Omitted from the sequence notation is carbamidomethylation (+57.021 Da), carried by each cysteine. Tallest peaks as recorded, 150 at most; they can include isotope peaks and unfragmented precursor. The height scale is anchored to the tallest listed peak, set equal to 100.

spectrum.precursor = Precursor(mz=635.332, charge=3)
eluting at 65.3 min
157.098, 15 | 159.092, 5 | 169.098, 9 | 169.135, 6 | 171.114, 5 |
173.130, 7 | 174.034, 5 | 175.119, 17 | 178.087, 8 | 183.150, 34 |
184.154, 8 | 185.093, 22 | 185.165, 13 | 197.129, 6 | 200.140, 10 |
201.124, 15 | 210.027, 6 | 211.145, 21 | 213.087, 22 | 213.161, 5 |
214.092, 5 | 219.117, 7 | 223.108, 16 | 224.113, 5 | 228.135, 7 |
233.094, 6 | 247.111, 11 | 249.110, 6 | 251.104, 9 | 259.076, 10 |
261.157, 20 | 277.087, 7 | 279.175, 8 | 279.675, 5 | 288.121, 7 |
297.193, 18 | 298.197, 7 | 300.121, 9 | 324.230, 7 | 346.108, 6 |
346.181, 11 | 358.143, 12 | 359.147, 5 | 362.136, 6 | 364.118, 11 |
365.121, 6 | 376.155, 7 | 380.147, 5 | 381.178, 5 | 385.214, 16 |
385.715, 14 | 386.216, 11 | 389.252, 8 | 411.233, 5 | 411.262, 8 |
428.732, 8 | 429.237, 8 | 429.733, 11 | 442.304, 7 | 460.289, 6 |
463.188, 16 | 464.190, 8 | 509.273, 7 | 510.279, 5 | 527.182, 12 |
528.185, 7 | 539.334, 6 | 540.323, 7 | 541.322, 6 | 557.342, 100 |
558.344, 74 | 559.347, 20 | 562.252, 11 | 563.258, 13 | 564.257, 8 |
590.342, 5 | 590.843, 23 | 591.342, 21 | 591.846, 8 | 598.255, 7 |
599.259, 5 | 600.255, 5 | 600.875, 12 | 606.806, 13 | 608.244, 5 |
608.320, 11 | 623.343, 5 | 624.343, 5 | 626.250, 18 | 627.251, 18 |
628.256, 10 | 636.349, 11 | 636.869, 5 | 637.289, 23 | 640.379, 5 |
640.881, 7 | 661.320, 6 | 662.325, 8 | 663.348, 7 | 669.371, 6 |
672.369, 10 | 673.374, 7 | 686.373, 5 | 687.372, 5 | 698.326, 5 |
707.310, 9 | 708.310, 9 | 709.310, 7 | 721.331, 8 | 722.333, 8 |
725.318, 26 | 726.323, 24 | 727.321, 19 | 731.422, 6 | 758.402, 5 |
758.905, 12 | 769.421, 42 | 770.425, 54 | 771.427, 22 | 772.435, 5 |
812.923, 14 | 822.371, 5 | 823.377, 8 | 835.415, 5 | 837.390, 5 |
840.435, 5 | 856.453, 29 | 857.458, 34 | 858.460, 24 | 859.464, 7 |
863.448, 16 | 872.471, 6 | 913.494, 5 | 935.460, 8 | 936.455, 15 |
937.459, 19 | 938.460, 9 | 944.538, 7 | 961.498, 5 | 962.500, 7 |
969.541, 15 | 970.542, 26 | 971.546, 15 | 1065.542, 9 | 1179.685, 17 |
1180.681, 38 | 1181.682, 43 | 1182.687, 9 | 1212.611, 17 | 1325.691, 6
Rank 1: YSEM(+15.99)VVPILSPDPAKNK
Confidence: 99%
Modifications: oxidation on M4
Calculated monoisotopic mass: 1902.9761 Da
Intensity explained: 43%
Bonds covered: 14 of 16
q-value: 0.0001
From protein: Cytochrome f (petA, P23577)
Species: Chlamydomonas reinhardtii
Neutral mass: 1902.974 Da
Fragment ions:
a2+: 223.108
a2+ isotope: 224.113
b2-H2O+: 233.094
b2+: 251.104
y2+: 261.157
y5++: 279.175
y5++ isotope: 279.675
PAK internal: 297.193
PAK internal isotope: 298.197
SPD internal: 300.121
PIL internal: 324.230
SEM(+15.99)-H2O internal: 346.108
M(+15.99)VV internal: 346.181
EM(+15.99)V-H2O internal: 358.143
EM(+15.99)V-H2O internal isotope: 359.147
b3-H2O+: 362.136
SEM(+15.99) internal: 364.118
SEM(+15.99) internal isotope: 365.121
EM(+15.99)V internal: 376.155
b3+: 380.147
PDPA internal: 381.178
y7++: 385.214
y7++ isotope: 385.715
y7++ 2nd isotope: 386.216
y3+: 389.252
PAKN internal: 411.233
PILS internal: 411.262
y8++: 428.732
y8++ isotope: 429.237
y4+: 460.289
SEM(+15.99)V internal: 463.188
SEM(+15.99)V internal isotope: 464.190
PDPAK internal: 509.273
b4+: 527.182
b4+ isotope: 528.185
y5+: 557.342
y5+ isotope: 558.344
y5+ 2nd isotope: 559.347
b5-CH4SO+: 562.252
y11++: 590.342
a5+: 598.255
a5+ isotope: 599.259
b5-H2O+: 608.244
PILSPD internal: 623.343
b5+: 626.250
b6-CH4SO+: 661.320
y6+: 672.369
y6+ isotope: 673.374
b6-H2O+: 707.310
b6+: 725.318
b6+ isotope: 726.323
b6+ 2nd isotope: 727.321
y7+: 769.421
b7+: 822.371
y8+: 856.453
b8+: 935.460
y9+: 969.541
y11+: 1179.685

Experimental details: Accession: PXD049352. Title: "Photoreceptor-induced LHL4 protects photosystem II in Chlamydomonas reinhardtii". Source species: Chlamydomonas reinhardtii. Protease: trypsin. Acquisition instrument: Orbitrap Exploris 480.